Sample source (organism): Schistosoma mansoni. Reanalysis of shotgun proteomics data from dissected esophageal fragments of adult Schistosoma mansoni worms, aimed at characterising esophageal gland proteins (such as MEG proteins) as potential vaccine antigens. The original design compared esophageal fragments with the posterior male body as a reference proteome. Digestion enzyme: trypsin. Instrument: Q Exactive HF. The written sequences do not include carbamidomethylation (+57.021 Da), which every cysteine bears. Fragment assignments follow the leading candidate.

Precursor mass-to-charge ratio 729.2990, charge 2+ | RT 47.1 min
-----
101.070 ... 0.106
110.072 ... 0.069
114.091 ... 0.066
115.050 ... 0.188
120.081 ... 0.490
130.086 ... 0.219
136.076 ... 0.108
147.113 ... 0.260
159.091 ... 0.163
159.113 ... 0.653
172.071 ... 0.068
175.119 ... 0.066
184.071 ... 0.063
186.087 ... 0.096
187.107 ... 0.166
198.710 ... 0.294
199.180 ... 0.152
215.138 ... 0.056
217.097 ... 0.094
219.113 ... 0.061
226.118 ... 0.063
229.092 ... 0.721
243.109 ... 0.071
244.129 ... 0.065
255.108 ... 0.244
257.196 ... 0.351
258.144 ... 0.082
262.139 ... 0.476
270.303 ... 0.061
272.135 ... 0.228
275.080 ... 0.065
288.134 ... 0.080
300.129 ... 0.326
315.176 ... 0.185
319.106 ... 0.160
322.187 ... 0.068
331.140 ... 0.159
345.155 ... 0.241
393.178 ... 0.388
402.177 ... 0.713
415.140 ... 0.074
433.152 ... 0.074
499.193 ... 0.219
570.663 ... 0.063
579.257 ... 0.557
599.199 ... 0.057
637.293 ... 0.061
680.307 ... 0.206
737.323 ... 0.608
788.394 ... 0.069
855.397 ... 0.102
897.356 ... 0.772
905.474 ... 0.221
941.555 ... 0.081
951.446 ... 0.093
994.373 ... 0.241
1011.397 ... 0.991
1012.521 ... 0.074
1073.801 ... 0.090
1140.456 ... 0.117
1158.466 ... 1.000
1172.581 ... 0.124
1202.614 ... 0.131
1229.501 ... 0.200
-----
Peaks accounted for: y1 147.113, y2 262.139, y3 393.178, y4 579.257, y5 680.307, y6 737.323, y7 897.356, y8 1011.397, y9 1158.466, y10 1229.501, b2 115.050, b3 229.092, b4 300.129, y1-NH3 130.086, y2-H2O 244.129, y8-NH3 994.373, y9-H2O 1140.456, a4 272.135, internal GN 172.071, internal NA 186.087, internal AF 219.113, internal GNA 243.109, internal NC 275.080, internal TW 288.134, internal CGT 319.106, internal GTW 345.155, internal WMD 433.152, F immonium 120.081, W immonium 159.091
Best candidate: GGNAFNCGTWMDK, 99%
Formula: C61H88N18O20S2
Calculated monoisotopic mass: 1456.5864 Da
Bond coverage: 11 of 12
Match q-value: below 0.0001
Organism: Schistosoma mansoni
Observed mass: 1456.583 Da
Residues whose order the peaks leave open: none